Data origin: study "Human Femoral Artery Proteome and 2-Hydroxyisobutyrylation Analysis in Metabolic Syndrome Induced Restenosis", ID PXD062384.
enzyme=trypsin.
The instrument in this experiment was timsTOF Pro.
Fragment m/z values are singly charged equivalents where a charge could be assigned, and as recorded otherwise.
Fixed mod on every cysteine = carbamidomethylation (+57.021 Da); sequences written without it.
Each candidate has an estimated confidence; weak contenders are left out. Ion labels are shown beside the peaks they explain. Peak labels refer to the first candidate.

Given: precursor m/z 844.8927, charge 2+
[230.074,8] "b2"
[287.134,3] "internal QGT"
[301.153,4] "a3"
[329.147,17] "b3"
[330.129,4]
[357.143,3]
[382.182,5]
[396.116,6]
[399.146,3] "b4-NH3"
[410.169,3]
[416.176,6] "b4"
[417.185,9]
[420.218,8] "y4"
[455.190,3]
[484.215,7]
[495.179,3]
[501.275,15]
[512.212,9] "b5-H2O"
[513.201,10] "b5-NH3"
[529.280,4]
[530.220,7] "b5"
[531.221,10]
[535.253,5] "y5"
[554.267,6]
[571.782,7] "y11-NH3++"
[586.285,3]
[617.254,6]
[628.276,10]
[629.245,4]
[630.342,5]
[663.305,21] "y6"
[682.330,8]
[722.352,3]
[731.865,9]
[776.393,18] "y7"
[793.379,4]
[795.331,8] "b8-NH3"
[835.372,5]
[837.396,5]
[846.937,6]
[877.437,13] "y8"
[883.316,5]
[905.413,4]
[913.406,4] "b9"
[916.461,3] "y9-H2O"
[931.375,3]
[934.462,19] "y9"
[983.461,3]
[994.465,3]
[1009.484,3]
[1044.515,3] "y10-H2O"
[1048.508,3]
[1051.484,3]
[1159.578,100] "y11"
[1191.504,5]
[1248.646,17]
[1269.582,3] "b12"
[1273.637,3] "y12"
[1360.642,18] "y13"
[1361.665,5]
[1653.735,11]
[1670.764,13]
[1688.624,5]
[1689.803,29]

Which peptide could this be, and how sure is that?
{"NDVSNPQGTLQDGTSR": 0.99}

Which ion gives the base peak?
That's y11 at m/z 1159.578, in other words the last 11 residues (PQGTLQDGTSR), charge 1+.

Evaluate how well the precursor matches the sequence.
Theoretical m/z = 844.8954, thus error = -3.1 ppm.

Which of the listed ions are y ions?
y4, y5, y6, y7, y8, y9, y11, y12 and y13.